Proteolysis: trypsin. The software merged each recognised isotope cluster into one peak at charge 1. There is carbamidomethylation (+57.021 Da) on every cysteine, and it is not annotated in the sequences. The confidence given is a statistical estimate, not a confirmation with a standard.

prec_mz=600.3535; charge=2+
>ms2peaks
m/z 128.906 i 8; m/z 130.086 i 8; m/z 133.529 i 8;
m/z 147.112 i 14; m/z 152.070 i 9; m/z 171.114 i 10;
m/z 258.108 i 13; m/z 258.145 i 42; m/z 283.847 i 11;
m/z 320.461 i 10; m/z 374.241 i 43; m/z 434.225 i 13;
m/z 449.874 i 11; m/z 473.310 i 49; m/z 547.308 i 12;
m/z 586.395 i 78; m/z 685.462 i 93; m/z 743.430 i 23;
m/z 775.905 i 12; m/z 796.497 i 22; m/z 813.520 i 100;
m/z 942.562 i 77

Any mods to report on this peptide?
No reportable modification.

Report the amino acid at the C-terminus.
Lysine (K)

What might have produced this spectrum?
{"SGLEQVLVNLK": "almost certain"}

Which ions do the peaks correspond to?
147.112: y1 | 374.241: y3 | 473.310: y4 | 586.395: y5 | 685.462: y6 | 813.520: y7 | 942.562: y8 | 258.145: b3 | 130.086: y1-NH3 | 796.497: y7-NH3 | 171.114: int. GL | 258.108: int. EQ

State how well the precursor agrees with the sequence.
Theory gives m/z 600.3533; the error is then +0.3 ppm.

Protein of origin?
Putative hydroxypyruvate isomerase (LOC113499205, A0A7E5W410, Trichoplusia ni), residues 52 to 62.

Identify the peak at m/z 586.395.
m/z 586.395, ion y5, the last 5 residues (LVNLK), charge 1+.

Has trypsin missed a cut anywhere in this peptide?
None present.